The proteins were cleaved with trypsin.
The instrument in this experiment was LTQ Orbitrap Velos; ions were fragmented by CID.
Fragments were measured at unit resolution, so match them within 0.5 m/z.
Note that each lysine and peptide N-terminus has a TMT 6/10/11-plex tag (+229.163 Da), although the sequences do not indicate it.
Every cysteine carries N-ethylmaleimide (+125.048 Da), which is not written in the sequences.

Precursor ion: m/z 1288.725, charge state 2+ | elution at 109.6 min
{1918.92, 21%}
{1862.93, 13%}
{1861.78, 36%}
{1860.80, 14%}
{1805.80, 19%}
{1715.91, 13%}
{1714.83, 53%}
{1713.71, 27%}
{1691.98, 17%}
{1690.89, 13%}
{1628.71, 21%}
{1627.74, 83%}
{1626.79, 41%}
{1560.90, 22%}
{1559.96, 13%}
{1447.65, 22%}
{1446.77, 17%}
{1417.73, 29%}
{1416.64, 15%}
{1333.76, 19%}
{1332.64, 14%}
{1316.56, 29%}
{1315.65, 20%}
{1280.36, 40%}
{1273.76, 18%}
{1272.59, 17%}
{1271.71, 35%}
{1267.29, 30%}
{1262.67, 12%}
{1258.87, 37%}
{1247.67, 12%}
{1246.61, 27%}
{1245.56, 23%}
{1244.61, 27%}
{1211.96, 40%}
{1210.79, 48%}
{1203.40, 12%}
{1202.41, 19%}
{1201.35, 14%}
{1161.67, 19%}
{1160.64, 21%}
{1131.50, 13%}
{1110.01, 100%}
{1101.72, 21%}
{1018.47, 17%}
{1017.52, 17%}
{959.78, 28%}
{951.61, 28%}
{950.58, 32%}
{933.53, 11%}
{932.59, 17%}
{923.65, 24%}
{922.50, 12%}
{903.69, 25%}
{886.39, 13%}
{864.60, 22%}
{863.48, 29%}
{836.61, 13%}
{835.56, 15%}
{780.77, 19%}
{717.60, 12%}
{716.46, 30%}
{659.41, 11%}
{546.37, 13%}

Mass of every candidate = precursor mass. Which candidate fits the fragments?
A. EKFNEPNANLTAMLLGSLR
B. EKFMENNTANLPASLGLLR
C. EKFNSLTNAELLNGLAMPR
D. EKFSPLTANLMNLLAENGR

EKFSPLTANLMNLLAENGR, candidate D. The number of matched b and y ions is 10 for A, 8 for B, 6 for C and 22 for D.

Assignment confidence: 99%
Ions assigned: 1110.01 [y(18)²⁺], 1626.79 [y(15)], 950.58 [b(4)], 716.46 [b(2)], 863.48 [b(3)], 1713.71 [y(16)], 1244.61 [y(11)], 1245.56 [y(11) 13C], 1160.64 [b(6)], 1315.65 [y(12)], 1161.67 [b(6) 13C], 1017.52 [y(9)], 932.59 [b(4)-H2O], 1446.77 [b(9)], 1691.98 [b(11) 13C], 835.56 [a(3)], 1416.64 [y(13)], 1860.80 [y(17)], 1332.64 [b(8)], 1690.89 [b(11)], 886.39 [y(8)], 1559.96 [b(10)], 546.37 [y(5)], 922.50 [a(4)], 717.60 [b(2) 13C], 659.41 [y(6)]